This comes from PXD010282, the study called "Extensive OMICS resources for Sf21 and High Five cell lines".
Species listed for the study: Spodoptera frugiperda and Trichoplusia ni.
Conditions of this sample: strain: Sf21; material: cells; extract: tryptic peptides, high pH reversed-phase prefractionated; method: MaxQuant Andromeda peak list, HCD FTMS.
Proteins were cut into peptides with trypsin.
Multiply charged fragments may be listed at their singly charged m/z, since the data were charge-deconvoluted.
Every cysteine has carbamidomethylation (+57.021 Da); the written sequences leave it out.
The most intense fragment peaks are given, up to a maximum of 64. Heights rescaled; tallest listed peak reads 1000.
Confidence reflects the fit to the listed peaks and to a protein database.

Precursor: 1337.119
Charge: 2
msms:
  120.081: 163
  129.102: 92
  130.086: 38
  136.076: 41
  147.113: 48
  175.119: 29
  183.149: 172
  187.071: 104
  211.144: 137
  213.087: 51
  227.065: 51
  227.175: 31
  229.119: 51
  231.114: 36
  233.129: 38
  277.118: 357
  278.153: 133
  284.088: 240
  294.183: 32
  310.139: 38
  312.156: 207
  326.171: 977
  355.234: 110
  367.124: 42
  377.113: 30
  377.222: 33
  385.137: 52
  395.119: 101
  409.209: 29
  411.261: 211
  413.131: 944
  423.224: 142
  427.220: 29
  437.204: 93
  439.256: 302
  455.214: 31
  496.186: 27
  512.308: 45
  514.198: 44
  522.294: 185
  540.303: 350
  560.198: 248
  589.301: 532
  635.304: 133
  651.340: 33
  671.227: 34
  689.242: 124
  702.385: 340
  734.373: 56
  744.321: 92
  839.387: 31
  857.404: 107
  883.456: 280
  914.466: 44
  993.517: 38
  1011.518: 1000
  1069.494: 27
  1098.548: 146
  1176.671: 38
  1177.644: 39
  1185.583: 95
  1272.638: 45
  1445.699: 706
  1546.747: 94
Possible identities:
#1 EN[-17.0265]GEFEPLDLTPYSSPPDLPDVMK | 70%
Neutral mass: 2672.223 Da
What each peak is:
| m/z | ion |
|---|---|
| 147.11 | y1 |
| 278.15 | y2 |
| 377.22 | y3 |
| 589.30 | y5 |
| 702.39 | y6 |
| 914.47 | y8 |
| 1011.52 | y9 |
| 1098.55 | y10 |
| 1185.58 | y11 |
| 1445.70 | y13 |
| 1546.75 | y14 |
| 227.07 | b2 |
| 284.09 | b3 |
| 413.13 | b4 |
| 560.20 | b5 |
| 689.24 | b6 |
| 129.10 | y1-H2O |
| 130.09 | y1-NH3 |
| 993.52 | y9-H2O |
| 395.12 | b4-H2O |
| 671.23 | b6-H2O |
| 385.14 | a4 |
| 183.15 | internal PL-CO |
| 187.07 | internal GE |
| 211.14 | internal PL |
| 213.09 | internal PD |
| 229.12 | internal LD |
| 277.12 | internal EF |
| 310.14 | internal PPD |
| 312.16 | internal PDV |
| 326.17 | internal PLD |
| 423.22 | internal PPDL |
| 427.22 | internal DLTP |
| 439.26 | internal PLDL |
| 455.21 | internal EPLD |
| 540.30 | internal PLDLT |
| 635.30 | internal PPDLPD |
| 120.08 | imm. F |
| 136.08 | imm. Y |